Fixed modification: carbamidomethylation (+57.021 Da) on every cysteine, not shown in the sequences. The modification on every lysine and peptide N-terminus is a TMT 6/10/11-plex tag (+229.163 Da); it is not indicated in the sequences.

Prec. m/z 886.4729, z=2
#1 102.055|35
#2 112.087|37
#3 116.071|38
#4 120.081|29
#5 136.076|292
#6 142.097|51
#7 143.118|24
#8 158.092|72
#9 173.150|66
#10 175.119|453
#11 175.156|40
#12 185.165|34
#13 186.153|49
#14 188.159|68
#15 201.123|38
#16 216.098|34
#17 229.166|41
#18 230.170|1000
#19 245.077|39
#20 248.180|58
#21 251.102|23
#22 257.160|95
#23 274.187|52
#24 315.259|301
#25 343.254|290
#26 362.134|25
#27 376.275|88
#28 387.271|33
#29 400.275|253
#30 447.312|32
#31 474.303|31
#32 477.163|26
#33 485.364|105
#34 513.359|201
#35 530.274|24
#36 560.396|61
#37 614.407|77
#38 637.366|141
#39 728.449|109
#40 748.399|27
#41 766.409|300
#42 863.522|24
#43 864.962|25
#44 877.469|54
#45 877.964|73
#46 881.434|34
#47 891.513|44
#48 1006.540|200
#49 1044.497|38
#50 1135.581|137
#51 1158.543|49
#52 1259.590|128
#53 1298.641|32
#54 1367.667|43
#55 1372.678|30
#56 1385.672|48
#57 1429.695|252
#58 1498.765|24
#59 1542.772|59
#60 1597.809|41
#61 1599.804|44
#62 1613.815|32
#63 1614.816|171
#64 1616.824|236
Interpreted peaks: 230.170 -> cleaved tag, 175.119 -> y1, 315.259 -> a1, 766.409 -> y6, 136.076 -> immonium Y, 343.254 -> b1, 400.275 -> b2, 1429.695 -> y12, 513.359 -> b3, 1006.540 -> b7, 637.366 -> y5, 1135.581 -> b8, 1259.590 -> y10, 728.449 -> b5, 485.364 -> a3, 257.160 -> y2-17, 614.407 -> b4, 877.964 -> precursor-17^2, 158.092 -> y1-17, 877.469 -> precursor-18^2, 274.187 -> y2, 1158.543 -> y9, 1385.672 -> b10, 891.513 -> b6, 1367.667 -> b10-18, 245.077 -> int DE, 201.123 -> int SL, 1044.497 -> y8, 112.087 -> immonium R-17, 102.055 -> immonium E, 216.098 -> int TN, 881.434 -> y7, 387.271 -> y3, 1298.641 -> b9, 474.303 -> y4, 1372.678 -> y11, 748.399 -> y6-18, 863.522 -> a6, 1498.765 -> b11, 251.102 -> int YS
Likeliest peptide: IGITNYDEYSLVR
Estimated probability: 99%
Modified residues: only the fixed ones
Calculated monoisotopic mass: 1770.9355 Da
Cleavages seen: 12 of 12
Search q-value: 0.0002
Source protein: Talin 1 (TLN1, I3K0F0)
Position in protein: 119-131
Taxon: Oreochromis niloticus
Order taken from the database: none

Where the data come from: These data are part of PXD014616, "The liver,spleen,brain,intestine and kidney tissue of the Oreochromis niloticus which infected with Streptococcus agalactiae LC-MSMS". Species sampled: Oreochromis niloticus niloticus. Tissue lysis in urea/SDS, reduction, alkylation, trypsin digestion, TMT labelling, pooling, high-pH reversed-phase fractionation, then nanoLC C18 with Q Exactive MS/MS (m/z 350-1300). Conditions of this sample: fraction: 10. The digesting enzyme was trypsin. The fragmentation method was HCD, and the measurements were made on Q Exactive.